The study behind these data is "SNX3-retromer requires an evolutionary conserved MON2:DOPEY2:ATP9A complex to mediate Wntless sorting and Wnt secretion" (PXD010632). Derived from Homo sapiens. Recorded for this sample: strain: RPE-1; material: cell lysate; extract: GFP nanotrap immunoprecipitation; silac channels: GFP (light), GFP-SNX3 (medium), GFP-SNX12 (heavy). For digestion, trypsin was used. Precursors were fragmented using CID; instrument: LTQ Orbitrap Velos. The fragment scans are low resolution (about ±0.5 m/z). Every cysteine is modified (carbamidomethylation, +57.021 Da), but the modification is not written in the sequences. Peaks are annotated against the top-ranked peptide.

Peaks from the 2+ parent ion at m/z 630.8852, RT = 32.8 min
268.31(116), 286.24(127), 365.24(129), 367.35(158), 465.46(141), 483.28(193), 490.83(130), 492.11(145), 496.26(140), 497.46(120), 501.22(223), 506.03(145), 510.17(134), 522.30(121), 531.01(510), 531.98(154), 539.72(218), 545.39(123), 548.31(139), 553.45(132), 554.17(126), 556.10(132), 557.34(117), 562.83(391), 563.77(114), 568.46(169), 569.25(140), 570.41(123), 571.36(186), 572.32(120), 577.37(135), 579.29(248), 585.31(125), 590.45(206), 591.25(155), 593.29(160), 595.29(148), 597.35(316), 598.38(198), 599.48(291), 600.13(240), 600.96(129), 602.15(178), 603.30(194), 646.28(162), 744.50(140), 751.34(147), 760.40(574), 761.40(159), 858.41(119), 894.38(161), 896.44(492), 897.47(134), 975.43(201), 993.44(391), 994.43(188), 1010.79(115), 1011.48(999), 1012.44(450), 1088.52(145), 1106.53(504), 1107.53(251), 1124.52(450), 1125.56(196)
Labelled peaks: 496.26 is y4; 597.35 is y5 +T; 760.40 is y6 +Y; 896.44 is y7 +K[Label:13C(6)15N(2)]; 1011.48 is y8 +D; 1124.52 is y9 +I; 562.83 is y9(2+); 365.24 is b3 +K[Label:13C(6)15N(2)]ID; 501.22 is b4 +K[Label:13C(6)15N(2)]; 894.38 is b7 +YTE; 993.44 is b8 +V; 1106.53 is b9 +L; 579.29 is y5-H2O; 483.28 is b4-H2O; 646.28 is b5-H2O; 975.43 is b8-H2O; 1088.52 is b9-H2O; 761.40 is y6 13C; 897.47 is y7 13C; 1012.44 is y8 13C; 1125.56 is y9 13C
Sequence: K[Label:13C(6)15N(2)]IDK[Label:13C(6)15N(2)]YTEVLK[Label:13C(6)15N(2)]
Estimated probability: 0.99
Molecular formula: C39[13C]18H97N7[15N]6O17
Calculated monoisotopic mass: 1259.7551 Da
Share of listed intensity explained: 49%
Organism: Homo sapiens
Precursor neutral mass: 1259.756 Da